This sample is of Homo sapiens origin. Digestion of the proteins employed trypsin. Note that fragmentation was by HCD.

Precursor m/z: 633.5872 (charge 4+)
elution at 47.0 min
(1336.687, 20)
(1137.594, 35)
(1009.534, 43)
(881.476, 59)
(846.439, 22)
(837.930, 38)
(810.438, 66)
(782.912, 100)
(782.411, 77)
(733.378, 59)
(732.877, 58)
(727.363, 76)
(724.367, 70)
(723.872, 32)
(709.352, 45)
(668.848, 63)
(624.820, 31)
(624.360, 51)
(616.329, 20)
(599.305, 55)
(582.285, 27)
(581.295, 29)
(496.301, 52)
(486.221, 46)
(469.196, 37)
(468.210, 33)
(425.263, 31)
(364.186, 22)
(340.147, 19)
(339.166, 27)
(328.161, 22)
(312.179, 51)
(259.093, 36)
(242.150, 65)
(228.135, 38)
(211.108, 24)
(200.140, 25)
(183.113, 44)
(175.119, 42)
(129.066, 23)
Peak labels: 175.12: y_1, 200.14: a_2, 211.11: b_2-NH3, 228.14: b_2, 242.15: internal LQ, 259.09: internal EE, 312.18: y_2, 328.16: internal QAQ, 339.17: b_3-H2O, 340.15: b_3-NH3, 425.26: y_3, 468.21: b_4-H2O, 469.20: b_4-NH3, 486.22: b_4, 496.30: y_4, 581.30: b_5-H2O, 599.31: b_5, 624.36: y_5, 624.82: y_10-NH3++, 668.85: y_11++, 709.35: b_6-H2O, 724.37: y_12-NH3++, 727.36: b_6, 732.88: y_12++, 733.38: y_12++ isotope, 782.41: y_13++, 782.91: y_13++ isotope, 810.44: y_6, 837.93: y_14-NH3++, 846.44: y_14++, 881.48: y_7, 1009.53: y_8, 1137.59: y_9, 1336.69: y_11
What it could be: {"QVEELQLQVQAQQQAWQALHR": "near certain"}
Bond coverage: 17 of 20
Precursor neutral mass: 2530.320 Da
Order not fixed by the main ion series: Q1-V2, A11-Q12